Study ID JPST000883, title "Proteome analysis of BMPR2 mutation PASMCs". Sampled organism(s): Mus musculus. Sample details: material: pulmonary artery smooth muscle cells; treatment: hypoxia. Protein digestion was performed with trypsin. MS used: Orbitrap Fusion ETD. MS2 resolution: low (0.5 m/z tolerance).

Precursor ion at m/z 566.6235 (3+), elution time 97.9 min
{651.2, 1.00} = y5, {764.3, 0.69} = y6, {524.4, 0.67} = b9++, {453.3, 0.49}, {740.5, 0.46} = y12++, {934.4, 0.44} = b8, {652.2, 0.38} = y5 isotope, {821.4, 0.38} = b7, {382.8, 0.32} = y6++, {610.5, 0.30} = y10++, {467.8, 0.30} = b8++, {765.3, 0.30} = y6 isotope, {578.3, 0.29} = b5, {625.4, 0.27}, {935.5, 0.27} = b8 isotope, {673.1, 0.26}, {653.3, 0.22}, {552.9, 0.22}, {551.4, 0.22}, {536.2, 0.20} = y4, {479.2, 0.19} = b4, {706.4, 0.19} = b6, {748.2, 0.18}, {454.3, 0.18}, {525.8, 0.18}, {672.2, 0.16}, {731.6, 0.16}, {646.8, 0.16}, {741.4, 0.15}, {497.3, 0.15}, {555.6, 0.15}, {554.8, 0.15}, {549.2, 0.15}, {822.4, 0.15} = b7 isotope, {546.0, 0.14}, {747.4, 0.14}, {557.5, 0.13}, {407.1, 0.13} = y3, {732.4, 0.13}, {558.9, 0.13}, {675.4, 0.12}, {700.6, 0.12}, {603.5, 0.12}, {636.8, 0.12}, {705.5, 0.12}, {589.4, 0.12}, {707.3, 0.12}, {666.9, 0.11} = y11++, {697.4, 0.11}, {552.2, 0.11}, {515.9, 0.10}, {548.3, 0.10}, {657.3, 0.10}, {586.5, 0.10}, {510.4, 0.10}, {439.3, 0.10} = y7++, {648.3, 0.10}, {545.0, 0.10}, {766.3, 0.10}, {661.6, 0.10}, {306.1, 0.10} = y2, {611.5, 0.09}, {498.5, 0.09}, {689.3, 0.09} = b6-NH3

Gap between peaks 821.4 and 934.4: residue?
A residue mass of 113.1, that of leucine or isoleucine (L/I), matches the observed gap of 113.0.

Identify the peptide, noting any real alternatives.
AFFLVQDIIDETMR
Chance of being right: 0.99
Competing matches: -

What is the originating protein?
Macrophage colony-stimulating factor 1 (Csf1, P07141), residues 85 to 98.